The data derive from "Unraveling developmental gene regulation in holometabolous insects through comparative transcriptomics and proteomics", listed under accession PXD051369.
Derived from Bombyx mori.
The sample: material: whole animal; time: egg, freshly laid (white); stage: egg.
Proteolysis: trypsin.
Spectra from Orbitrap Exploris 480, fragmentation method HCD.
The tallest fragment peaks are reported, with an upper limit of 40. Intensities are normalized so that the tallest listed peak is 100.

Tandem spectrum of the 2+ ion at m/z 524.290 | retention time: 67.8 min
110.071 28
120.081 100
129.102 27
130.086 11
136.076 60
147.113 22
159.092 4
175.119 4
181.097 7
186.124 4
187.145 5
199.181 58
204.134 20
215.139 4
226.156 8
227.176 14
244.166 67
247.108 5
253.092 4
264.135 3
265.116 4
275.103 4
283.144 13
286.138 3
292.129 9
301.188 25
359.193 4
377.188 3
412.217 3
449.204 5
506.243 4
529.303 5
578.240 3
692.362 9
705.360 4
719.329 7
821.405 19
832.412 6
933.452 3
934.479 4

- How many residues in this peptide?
  Length: 9 residues.

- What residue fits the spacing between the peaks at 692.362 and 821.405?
  Gap 129.043: glutamate (E), residue mass 129.043.

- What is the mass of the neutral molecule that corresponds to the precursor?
  With 1.00728 as the proton mass, (m/z − 1.00728) × 2 = 1046.565 Da.

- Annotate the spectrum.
  m/z 244.166: y2
m/z 136.076: Imm-Y
m/z 199.181: a2
m/z 129.102: y1-H2O
m/z 147.113: y1
m/z 821.405: y7
m/z 227.176: b2
m/z 130.086: y1-NH3
m/z 692.362: y6
m/z 226.156: y2-H2O
m/z 449.204: YGLD internal
m/z 529.303: y5
m/z 359.193: y3
m/z 286.138: GLD internal

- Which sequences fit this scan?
  1) LIEYGLDPK - high, 99%